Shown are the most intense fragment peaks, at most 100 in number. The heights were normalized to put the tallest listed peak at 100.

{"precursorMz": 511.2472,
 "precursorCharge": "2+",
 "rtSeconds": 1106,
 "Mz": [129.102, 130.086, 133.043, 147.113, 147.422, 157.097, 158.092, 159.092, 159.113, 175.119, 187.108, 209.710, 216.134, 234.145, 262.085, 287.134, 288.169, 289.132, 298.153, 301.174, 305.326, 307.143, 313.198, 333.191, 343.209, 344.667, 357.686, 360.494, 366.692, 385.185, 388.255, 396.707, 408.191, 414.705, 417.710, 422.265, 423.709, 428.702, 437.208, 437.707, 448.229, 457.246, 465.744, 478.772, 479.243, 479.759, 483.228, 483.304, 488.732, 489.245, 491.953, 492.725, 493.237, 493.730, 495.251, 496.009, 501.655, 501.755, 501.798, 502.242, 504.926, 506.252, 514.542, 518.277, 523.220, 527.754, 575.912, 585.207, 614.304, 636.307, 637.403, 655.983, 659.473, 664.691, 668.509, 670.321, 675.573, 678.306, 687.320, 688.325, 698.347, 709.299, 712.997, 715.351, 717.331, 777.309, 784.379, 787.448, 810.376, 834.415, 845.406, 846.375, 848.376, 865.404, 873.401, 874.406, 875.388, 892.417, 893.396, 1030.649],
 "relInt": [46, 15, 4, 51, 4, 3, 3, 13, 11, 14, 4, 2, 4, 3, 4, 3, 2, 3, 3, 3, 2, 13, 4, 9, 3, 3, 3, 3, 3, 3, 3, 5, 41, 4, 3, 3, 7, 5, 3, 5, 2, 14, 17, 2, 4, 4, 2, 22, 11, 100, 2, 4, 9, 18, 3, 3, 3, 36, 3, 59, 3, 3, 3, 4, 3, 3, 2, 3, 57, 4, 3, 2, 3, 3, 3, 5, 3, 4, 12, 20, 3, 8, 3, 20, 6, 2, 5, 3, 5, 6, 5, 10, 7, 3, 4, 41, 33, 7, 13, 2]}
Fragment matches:
m/z 129.102: a2
m/z 130.086: y1-NH3
m/z 133.043: Imm-C(cam)
m/z 147.113: y1
m/z 157.097: b2
m/z 159.092: Imm-W
m/z 289.132: y2-H2O
m/z 307.143: y2
m/z 313.198: b3
m/z 408.191: y3
m/z 502.242: prec-H2O^2
m/z 523.220: y4
m/z 614.304: b5
m/z 709.299: y5
m/z 715.351: b6
m/z 848.376: y6-NH3
m/z 865.404: y6
m/z 875.388: b7
Ranked matches:
1) GVRWDTC(cam)K (very strong, 99%)
PTMs: carbamidomethylation on C7
Calculated mass: 1020.4811 Da
Explained intensity: 40%
Bond coverage: 6 of 7
Observed mass: 1020.480 Da
Stretches of unproven order: G1-V2

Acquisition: Conditions of this sample: run type: standard. Spectra were acquired by HCD fragmentation. The sample consists of synthetic peptides.